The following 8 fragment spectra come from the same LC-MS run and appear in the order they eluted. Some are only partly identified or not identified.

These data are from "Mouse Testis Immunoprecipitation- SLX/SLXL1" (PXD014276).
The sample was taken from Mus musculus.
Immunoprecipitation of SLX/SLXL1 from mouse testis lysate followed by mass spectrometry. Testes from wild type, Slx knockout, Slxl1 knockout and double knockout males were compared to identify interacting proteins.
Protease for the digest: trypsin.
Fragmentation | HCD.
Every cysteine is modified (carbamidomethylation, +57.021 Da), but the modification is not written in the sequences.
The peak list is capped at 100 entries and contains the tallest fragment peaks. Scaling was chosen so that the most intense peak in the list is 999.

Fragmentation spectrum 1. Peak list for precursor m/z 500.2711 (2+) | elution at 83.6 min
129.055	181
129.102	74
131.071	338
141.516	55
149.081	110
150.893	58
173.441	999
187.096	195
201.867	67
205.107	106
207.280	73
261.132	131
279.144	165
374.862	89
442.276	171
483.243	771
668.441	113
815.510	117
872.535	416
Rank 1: no confident match

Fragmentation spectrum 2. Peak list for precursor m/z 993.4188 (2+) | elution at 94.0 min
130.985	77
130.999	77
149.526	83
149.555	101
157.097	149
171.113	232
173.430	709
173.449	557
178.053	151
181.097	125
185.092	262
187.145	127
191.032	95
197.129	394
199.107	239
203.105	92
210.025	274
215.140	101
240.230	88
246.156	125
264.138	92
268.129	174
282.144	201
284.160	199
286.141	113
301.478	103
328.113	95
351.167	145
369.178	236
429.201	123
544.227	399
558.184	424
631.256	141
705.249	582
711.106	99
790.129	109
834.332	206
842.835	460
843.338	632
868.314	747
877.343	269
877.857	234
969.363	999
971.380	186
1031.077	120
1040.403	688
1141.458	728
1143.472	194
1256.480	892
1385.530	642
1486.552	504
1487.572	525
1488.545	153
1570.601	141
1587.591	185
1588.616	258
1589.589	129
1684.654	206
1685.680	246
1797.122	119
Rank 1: none found

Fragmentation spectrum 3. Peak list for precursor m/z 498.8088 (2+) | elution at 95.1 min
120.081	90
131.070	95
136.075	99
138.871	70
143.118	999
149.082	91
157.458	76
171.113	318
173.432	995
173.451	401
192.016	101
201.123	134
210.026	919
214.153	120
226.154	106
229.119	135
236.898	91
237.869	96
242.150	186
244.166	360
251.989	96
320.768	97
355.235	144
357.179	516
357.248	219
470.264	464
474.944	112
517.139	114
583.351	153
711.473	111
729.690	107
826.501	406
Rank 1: LQDLLLGPK
Assignment confidence: 50%
Not ruled out: AVDLQILPK - 25%; something else - 25%
Identified fragments under the best match: [(244.17, "y2"), (242.15, "b2"), (357.18, "b3"), (470.26, "b4"), (583.35, "b5"), (226.15, "y2-H2O"), (214.15, "a2")]

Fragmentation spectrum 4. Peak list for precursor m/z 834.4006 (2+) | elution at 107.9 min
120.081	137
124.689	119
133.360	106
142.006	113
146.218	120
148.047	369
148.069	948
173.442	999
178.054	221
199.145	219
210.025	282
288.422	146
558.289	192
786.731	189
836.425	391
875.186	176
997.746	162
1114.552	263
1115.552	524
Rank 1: not identified

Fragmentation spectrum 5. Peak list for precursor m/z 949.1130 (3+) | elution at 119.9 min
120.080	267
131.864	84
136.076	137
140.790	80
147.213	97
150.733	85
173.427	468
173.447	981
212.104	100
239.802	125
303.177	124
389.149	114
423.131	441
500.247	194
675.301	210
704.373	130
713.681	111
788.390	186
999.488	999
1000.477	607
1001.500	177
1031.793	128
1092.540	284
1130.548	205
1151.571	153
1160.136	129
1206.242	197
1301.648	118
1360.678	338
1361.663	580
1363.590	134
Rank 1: no peptide assigned

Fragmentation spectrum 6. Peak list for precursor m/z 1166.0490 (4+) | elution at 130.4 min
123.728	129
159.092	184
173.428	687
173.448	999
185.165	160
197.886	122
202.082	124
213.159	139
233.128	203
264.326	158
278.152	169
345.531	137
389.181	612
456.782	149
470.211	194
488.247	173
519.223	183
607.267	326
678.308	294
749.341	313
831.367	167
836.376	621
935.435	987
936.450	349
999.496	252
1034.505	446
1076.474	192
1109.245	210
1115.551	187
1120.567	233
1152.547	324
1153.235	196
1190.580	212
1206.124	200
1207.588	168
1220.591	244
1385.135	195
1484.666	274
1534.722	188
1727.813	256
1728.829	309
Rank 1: no reliable match

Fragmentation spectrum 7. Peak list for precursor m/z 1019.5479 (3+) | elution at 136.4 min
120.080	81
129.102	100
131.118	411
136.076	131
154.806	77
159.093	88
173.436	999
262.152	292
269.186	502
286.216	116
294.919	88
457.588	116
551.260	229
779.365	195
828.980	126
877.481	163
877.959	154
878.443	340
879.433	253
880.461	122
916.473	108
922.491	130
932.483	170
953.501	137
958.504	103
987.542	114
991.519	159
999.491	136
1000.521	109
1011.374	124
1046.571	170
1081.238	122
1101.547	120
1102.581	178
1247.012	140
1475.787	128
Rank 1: no reliable match

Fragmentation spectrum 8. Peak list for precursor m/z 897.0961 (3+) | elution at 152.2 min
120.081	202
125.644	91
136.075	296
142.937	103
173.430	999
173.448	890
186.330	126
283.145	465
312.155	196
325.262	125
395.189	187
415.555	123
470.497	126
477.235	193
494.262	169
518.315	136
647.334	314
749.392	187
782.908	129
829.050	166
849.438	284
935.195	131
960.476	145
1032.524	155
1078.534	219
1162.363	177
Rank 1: none found